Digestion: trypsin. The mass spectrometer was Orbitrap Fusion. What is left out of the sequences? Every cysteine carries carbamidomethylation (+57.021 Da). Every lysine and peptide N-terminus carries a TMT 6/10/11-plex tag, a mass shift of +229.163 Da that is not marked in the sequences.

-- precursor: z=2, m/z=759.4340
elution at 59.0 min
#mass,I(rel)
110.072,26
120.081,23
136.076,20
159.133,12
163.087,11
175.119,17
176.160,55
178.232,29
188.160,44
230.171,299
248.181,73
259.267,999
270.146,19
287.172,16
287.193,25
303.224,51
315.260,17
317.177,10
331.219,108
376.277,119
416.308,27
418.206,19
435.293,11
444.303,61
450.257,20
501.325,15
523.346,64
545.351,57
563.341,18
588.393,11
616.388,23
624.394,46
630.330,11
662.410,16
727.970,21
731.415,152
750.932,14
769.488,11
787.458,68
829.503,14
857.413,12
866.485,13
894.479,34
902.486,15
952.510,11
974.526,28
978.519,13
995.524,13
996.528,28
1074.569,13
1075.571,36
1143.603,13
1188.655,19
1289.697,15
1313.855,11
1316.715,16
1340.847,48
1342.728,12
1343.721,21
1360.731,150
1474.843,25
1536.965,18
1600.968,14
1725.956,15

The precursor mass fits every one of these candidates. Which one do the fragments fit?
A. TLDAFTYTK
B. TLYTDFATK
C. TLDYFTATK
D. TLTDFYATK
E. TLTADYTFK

E, which is TLTADYTFK. Matching b and y ions: 4 for A, 4 for B, 4 for C, 5 for D and 13 for E.

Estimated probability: 0.99
Matched peaks: y1 = 376.277, y2 = 523.346, y3 = 624.394, y4 = 787.458, y5 = 902.486, y7 = 1074.569, b1 = 331.219, b2 = 444.303, b3 = 545.351, b4 = 616.388, b5 = 731.415, b6 = 894.479, b7 = 995.524, a1 = 303.224, a2 = 416.308, a4 = 588.393, a6 = 866.485, imm. F = 120.081, imm. Y = 136.076, intact tag = 230.171